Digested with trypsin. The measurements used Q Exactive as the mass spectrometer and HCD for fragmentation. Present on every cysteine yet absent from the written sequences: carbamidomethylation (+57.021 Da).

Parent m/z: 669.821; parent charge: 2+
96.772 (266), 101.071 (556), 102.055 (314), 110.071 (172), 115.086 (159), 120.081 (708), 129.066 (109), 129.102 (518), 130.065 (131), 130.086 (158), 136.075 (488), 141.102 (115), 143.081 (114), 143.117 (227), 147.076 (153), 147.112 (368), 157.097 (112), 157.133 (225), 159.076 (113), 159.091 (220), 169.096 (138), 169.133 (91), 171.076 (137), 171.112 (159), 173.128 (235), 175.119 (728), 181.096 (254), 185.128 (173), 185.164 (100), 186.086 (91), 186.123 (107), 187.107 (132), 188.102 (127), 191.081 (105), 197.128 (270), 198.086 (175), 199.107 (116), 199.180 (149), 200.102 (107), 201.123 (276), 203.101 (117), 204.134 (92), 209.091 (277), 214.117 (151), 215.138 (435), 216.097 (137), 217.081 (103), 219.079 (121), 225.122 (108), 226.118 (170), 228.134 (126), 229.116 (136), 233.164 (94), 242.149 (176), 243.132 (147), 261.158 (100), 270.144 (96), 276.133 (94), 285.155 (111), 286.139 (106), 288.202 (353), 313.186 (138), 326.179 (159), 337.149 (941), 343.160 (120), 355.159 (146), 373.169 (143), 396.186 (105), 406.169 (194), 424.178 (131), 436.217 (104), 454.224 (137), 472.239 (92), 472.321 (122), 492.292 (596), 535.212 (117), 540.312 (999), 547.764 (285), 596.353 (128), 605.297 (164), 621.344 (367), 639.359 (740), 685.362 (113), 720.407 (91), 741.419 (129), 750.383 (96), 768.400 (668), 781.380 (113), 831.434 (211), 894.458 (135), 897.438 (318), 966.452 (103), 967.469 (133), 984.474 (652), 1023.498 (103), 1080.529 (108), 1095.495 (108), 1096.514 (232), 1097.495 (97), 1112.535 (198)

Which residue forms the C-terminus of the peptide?
Arginine, symbol R.

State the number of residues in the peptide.
11 residues.

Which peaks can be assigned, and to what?
175.119 y1, 288.202 y2, 492.292 y4, 639.359 y5, 768.400 y6, 897.438 y7, 984.474 y8, 1112.535 y9, 605.297 y10++, 355.159 b3, 750.383 y6-H2O, 547.764 y9-H2O++, 209.091 b2-H2O, 337.149 b3-H2O, 424.178 b4-H2O, 102.055 a1, 199.107 a2, 101.071 imm. Q, 120.081 imm. F

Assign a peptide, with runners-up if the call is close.
EPQSEEFGFLR
Confidence: 99%